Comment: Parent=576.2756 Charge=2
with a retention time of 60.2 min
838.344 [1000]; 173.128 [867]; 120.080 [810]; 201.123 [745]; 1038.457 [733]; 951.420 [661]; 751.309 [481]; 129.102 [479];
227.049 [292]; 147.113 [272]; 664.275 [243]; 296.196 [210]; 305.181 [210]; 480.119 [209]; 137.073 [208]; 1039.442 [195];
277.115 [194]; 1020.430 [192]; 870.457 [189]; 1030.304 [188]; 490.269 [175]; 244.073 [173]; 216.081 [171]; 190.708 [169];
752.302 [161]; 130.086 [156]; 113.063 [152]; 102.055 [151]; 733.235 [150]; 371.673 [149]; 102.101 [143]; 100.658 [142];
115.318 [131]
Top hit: ISLSSEDDSAK
Reliability: secure
Mods: none
Elemental formula: C46H78N12O22
Theoretical neutral mass: 1150.5354 Da
Precursor error: +1.1 ppm
Intensity explained: 60%
Source protein: Endoplasmin homolog (LOC112291538, A9SVT7)
Residues: 731-741
Stretches of unproven order: E6-D8, S9-A10
Ion assignments:
147.113	y1
305.181	y3
664.275	y6
751.309	y7
838.344	y8
951.420	y9
1038.457	y10
201.123	b2
129.102	y1-H2O
130.086	y1-NH3
296.196	b3-H2O
173.128	a2
102.055	imm E

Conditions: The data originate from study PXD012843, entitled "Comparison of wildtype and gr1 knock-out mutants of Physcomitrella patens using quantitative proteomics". The analysed material came from Physcomitrium patens. Recorded for this sample: material: protonema; treatment: low light; mixed genotypes: wild type background (plastid roGFP2 sensor line) and gr1 knockout. Proteins were subjected to digestion with trypsin. The spectra come from Q Exactive, and fragmentation was by HCD.